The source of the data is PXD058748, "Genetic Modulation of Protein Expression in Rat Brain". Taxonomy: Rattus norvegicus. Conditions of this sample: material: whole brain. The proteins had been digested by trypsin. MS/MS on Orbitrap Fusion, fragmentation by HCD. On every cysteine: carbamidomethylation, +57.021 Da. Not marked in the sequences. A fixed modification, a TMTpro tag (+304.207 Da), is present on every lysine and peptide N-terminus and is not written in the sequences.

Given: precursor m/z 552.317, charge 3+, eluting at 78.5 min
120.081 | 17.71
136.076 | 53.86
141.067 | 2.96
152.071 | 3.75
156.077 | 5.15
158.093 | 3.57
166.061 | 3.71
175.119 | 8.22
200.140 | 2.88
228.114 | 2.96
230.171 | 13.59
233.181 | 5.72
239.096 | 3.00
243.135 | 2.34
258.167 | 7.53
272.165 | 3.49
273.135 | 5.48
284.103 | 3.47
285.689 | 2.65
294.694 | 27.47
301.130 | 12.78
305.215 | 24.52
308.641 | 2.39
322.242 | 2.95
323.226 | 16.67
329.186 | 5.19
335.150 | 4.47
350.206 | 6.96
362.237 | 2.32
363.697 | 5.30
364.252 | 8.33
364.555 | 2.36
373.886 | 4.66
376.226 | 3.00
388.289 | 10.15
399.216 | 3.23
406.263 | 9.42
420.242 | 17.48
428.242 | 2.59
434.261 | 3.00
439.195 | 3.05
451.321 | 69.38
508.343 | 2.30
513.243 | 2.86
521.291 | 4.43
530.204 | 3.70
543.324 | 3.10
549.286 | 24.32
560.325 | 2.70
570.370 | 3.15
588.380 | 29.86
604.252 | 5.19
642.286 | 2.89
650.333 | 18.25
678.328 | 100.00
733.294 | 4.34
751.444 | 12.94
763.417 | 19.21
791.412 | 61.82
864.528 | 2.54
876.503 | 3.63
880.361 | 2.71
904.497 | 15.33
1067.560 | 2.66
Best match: DEELIYHK [very strong, 99%]
Modified residues: only the fixed ones | Explained intensity: 71% | Backbone bonds with an ion: 7 of 7 | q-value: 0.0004 | Taxon: Rattus norvegicus | Residues the ladder does not order: none
Ions assigned: 451.32 y1 | 588.38 y2 | 294.69 y2++ | 751.44 y3 | 376.23 y3++ | 864.53 y4 | 420.24 b1 | 549.29 b2 | 678.33 b3 | 791.41 b4 | 904.50 b5 | 1067.56 b6 | 570.37 y2-H2O | 521.29 a2 | 650.33 a3 | 763.42 a4 | 876.50 a5 | 243.14 internal EL | 273.14 internal YH-CO | 301.13 internal YH | 136.08 imm Y | 305.22 tag ion